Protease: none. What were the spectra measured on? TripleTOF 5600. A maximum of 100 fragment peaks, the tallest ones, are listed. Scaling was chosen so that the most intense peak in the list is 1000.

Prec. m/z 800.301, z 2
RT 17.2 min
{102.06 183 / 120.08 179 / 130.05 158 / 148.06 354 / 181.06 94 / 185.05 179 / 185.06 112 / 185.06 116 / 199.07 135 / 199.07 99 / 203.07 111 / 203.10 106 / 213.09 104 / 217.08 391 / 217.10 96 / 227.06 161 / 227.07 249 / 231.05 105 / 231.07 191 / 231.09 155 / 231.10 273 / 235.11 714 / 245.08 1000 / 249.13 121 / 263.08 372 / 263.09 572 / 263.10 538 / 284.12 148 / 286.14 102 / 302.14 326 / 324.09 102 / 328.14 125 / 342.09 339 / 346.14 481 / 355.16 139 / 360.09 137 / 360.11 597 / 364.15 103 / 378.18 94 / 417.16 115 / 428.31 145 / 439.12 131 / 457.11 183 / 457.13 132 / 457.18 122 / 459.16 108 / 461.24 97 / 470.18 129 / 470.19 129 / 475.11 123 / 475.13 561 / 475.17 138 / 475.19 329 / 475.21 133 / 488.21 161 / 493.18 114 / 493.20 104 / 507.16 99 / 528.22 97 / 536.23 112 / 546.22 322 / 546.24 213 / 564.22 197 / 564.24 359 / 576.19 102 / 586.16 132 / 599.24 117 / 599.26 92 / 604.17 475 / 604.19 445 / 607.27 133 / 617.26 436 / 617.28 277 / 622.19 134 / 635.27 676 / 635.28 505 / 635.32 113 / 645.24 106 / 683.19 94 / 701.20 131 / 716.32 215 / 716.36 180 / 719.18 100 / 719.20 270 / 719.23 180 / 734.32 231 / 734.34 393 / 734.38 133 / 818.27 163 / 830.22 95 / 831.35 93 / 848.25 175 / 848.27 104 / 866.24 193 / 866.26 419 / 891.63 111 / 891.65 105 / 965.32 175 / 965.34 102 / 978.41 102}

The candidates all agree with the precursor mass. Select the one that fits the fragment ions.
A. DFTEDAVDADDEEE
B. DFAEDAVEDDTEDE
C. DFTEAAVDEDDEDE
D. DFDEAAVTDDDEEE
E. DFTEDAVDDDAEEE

Option C.

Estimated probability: 99%
Fragment ions: 148.06 y1 | 263.08 y2 | 507.16 y4 | 622.19 y5 | 866.26 y7 | 965.32 y8 | 263.10 b2 | 364.15 b3 | 493.20 b4 | 564.24 b5 | 635.27 b6 | 734.34 b7 | 978.41 b9 | 130.05 y1-18 | 245.08 y2-18 | 604.17 y5-18 | 848.25 y7-18 | 346.14 b3-18 | 475.19 b4-18 | 546.22 b5-18 | 617.26 b6-18 | 716.32 b7-18 | 831.35 b8-18 | 235.11 a2 | 536.23 a5 | 607.27 a6 | 284.12 int(TEA-18) | 286.14 int(AVD) | 302.14 int(TEA) | 342.09 int(DED-18) | 360.11 int(DED) | 475.13 int(DEDD) | 102.06 E immonium | 120.08 F immonium